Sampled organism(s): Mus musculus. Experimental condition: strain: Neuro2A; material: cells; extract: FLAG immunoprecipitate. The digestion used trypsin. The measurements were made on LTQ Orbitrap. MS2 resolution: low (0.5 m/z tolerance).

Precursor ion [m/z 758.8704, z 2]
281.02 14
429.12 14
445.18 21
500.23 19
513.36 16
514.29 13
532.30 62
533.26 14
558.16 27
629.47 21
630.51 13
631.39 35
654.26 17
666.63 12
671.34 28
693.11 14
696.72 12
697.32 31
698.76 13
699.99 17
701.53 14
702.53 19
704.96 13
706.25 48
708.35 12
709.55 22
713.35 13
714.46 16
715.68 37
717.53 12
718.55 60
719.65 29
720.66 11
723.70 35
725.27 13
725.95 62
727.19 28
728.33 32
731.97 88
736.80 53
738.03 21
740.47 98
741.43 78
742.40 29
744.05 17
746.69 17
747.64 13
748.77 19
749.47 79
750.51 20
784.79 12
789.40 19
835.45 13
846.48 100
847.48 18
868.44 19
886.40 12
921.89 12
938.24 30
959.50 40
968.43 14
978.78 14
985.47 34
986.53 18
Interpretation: (+57.02)-GADQEIGSAVSAAQR
Reliability: 0.65
Also possible: GAD(+57.02)QEIGSAVSAAQR [0.10]
Neutral mass: 1515.726 Da
Assignments (first sequence):
429.12: b4+
445.18: y4+
532.30: y5+
533.26: y5+ iso1
558.16: b5+
631.39: y6+
654.26: b6-NH3+
671.34: b6+
728.33: b7+
789.40: y8+
846.48: y9+
847.48: y9+ iso1
868.44: b9-H2O+
886.40: b9+
959.50: y10+
968.43: b10-NH3+
985.47: b10+
986.53: b10+ iso1